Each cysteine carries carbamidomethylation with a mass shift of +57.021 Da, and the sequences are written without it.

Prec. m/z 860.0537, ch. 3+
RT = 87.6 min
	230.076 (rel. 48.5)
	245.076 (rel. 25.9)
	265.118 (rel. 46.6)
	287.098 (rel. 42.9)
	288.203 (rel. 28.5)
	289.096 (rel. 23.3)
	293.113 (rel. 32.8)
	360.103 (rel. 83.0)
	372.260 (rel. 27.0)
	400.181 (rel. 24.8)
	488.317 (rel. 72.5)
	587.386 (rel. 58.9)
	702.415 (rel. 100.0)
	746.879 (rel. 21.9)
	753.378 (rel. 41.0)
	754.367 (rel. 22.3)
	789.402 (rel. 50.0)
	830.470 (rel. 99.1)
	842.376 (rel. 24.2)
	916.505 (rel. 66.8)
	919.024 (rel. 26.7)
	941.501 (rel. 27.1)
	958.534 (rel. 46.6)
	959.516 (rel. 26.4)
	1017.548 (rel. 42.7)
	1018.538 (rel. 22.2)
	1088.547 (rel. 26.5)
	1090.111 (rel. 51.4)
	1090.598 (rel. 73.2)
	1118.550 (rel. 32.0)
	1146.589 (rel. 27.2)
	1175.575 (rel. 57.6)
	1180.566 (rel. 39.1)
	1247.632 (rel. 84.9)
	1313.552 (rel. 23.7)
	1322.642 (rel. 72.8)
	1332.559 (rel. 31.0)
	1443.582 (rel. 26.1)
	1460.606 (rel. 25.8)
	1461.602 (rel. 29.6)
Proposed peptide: EYLQTHWDEEECQQDVSLLR
Match confidence: 90%
Elemental formula: C110H164N30O40S; Calculated monoisotopic mass: 2577.1442 Da; Mass error: -1.9 ppm; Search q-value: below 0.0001; Species: Cricetulus griseus; Precursor neutral mass: 2577.139 Da
Assigned peaks:
m/z 288.203: y2
m/z 488.317: y4
m/z 587.386: y5
m/z 702.415: y6
m/z 830.470: y7
m/z 958.534: y8
m/z 1118.550: y9
m/z 293.113: b2
m/z 1460.606: b11
m/z 941.501: y8-NH3
m/z 1313.552: b10-H2O
m/z 1443.582: b11-NH3
m/z 265.118: a2
m/z 1461.602: b11 isotope

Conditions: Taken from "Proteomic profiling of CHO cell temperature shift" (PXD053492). Origin (species): Cricetulus griseus. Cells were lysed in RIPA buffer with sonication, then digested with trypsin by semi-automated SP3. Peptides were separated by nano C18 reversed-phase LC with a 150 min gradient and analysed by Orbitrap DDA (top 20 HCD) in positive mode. Sample details: strain: CHO-K1 (monoclonal antibody producing); material: cells; medium: SFM-II; treatment: temperature shift to 31 °C. Proteins were digested with trypsin. Recorded with HCD fragmentation (instrument: Orbitrap Eclipse).